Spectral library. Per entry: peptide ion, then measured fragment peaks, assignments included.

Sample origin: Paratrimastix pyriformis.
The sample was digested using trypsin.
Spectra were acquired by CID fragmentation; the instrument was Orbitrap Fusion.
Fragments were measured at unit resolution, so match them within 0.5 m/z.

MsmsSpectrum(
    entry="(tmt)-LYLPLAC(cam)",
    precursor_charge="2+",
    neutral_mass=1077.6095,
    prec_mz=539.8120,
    mz_array=[162.0,179.1,179.7,183.8,204.3,249.4,250.1,282.2,343.6,358.8,370.3,415.3,427.6,430.5,433.3,440.5,447.6,449.1,450.7,452.2,459.3,460.3,461.2,473.2,494.8,500.4,502.8,505.7,506.4,507.1,513.3,514.3,517.0,518.0,522.1,523.3,524.6,528.3,529.1,530.0,530.8,534.2,555.1,560.8,571.5,573.1,583.7,591.2,599.8,616.4,619.4,620.4,645.6,659.9,669.3,682.9,716.4,791.6,829.6,830.7,900.6,901.6,902.5,903.8],
    intensity_array=[2,46,2,2,1,2,38,2,1,1,2,8,2,2,3,7,2,2,20,2,3,46,3,3,2,2,2,2,3,2,2,5,2,2,7,3,2,1,6,2,21,1,2,1,4,2,1,3,4,2,50,3,3,3,2,2,1,1,59,5,100,4,2,1],
    label=["","y1","","","","","y2","","","","","","","","","","","","","","","y4","y4 M+1","","","","","","b2","","","","","","","","","","","","parent-H2O 2+","","","","","","","","","","b3","b3 M+1","","","","","","","b5","b5 M+1","b6","b6 M+1","",""]
)
P(correct): 99%

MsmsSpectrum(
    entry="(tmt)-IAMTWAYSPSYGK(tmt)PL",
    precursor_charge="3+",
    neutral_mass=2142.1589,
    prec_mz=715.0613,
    mz_array=[229.3,230.3,330.4,376.2,381.9,415.3,416.7,425.5,433.4,452.4,487.1,496.0,507.1,534.0,539.6,560.9,562.3,565.0,566.0,568.5,577.3,578.0,586.4,616.7,621.2,622.3,633.2,639.3,643.5,644.5,646.3,655.8,664.4,669.6,681.9,688.4,697.8,703.6,706.5,732.6,733.4,742.2,751.0,762.4,763.5,779.7,783.3,806.5,815.5,832.4,876.4,893.4,903.6,904.5,958.5,960.5,990.6,991.7,1001.5,1066.7,1067.7,1077.6,1153.7,1154.7],
    intensity_array=[15,3,2,2,8,2,3,3,1,7,2,20,2,14,10,2,2,2,3,3,15,10,2,2,3,6,8,41,14,3,2,2,1,3,5,2,2,15,3,2,2,12,2,6,2,4,2,2,2,2,2,2,7,3,100,2,9,7,1,5,4,2,10,8],
    label=["y2","","","","","","","","","","","y7 2+","","b7 2+","y8 2+","","","","","","b8 2+","","y3","","y9 2+","","","","y4","y4 M+1","","","","b10 2+","","","","","","","","b11-H2O 2+","","","","b12 2+","","y5","","b5","","","b6","b6 M+1","","","y7","","","b7","b7 M+1","","b8","b8 M+1"]
)
P(correct): 99%